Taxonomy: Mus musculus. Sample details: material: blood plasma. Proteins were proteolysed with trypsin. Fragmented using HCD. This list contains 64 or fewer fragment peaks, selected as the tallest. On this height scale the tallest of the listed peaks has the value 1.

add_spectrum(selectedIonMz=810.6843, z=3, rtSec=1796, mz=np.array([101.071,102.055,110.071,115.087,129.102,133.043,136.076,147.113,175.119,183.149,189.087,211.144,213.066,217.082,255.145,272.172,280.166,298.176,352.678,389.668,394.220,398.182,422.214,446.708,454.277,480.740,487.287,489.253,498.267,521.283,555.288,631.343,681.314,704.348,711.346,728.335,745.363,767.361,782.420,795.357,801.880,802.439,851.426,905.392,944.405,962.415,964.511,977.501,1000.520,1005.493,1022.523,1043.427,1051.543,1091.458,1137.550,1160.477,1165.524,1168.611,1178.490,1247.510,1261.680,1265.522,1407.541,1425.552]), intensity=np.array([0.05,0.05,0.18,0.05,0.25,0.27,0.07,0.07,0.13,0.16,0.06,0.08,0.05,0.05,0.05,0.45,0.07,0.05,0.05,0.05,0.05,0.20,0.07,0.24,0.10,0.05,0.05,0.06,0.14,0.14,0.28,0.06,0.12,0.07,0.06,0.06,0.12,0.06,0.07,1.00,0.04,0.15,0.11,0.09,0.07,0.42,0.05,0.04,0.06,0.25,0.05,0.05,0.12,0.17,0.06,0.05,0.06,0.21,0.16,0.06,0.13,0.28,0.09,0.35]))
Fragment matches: y1 +R 175.119; y2 +P 272.172; y4 +PE 498.267; y5 +G 555.288; y6 +W(+3.99) 745.363; y7 +C(+57.02) 905.392; y8 +G 962.415; y9 +E 1091.458; y10 +S 1178.490; y11 +S 1265.522; y12 +C(+57.02) 1425.552; b4 422.214; b5 +V 521.283; b6 +C(+57.02) 681.314; b7 +N 795.357; b7²⁺ 398.182; b8²⁺ +P 446.708; b9 +L 1005.493; b10 +C(+57.02) 1165.524; y2-NH3 255.145; y6-NH3 728.335; y8-H2O 944.405; y10-H2O 1160.477; y11-H2O 1247.510; y12-H2O 1407.541; b7-NH3²⁺ 389.668; a4 394.220; a7 767.361; a9 977.501; PL-CO internal 183.149; SE-CO internal 189.087; PL internal 211.144; SE internal 217.082; immonium E 102.055; immonium H 110.071; immonium C(cam) 133.043
What it could be:
#1 AVNHVC(+57.02)NPLC(+57.02)SSEGC(+57.02)W(+3.99)GPEPR | 0.90
Modified residues: carbamidomethylation on C6, carbamidomethylation on C10, carbamidomethylation on C15 and oxidation to kynurenine on W16
Chemical formula: C99H152N32O34S3
Calculated mass: 2429.0311 Da
Matched intensity: 73%
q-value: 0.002
Source protein: Epidermal growth factor receptor (Egfr, Q01279)
Location: 501-521
Order not fixed by the main ion series: A1-H4, P18-E19